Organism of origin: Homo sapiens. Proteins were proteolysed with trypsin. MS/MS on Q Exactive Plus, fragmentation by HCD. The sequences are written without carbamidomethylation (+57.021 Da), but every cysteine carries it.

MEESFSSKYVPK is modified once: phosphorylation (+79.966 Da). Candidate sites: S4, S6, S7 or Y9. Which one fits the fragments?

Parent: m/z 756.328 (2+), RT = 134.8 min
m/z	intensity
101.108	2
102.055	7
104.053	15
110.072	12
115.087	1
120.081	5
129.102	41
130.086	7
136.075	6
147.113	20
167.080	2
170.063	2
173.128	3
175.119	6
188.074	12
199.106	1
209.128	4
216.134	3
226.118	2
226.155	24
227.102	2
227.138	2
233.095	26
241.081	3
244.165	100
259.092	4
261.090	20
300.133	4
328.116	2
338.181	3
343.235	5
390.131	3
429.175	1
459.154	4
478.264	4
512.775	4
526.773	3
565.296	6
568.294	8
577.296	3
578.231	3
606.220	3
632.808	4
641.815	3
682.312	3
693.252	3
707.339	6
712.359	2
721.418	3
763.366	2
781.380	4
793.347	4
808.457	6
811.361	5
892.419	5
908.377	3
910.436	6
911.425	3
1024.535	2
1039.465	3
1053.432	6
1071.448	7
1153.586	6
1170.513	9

S4 is the modified position, so the peptide reads MEES(+79.97)FSSKYVPK. The ions y8++ at 478.264 and y7 at 808.457 fit S4 and not S6. Checked against y8++ at 478.264, y6 at 721.418 and y7 at 808.457: S4 fits, no fit for S7. Fits S4, not Y9: y8++ at 478.264, y6 at 721.418 and y7 at 808.457.

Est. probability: 0.99
Explained peaks: y1 (147.113) | y2 (244.165) | y3 (343.235) | y6 (721.418) | y7 (808.457) | y8++ (478.264) | b2 (261.090) | b3 (390.131) | y1-H2O (129.102) | y1-NH3 (130.086) | y2-H2O (226.155) | y2-NH3 (227.138) | y9-H3PO4 (1024.535) | y9-H3PO4++ (512.775) | y10-H3PO4 (1153.586) | y10-H3PO4++ (577.296) | y11-H3PO4++ (641.815) | b4-H3PO4 (459.154) | b5-H3PO4 (606.220) | b6-H3PO4 (693.252) | b8-H3PO4 (908.377) | b9-H3PO4 (1071.448) | b10-H3PO4 (1170.513) | a2 (233.095) | precursor-H3PO4++ (707.339) | internal-SK (216.134) | internal-EE-H2O (241.081) | internal-EE (259.092) | K immonium (101.108) | E immonium (102.055) | M immonium (104.053) | F immonium (120.081) | Y immonium (136.075)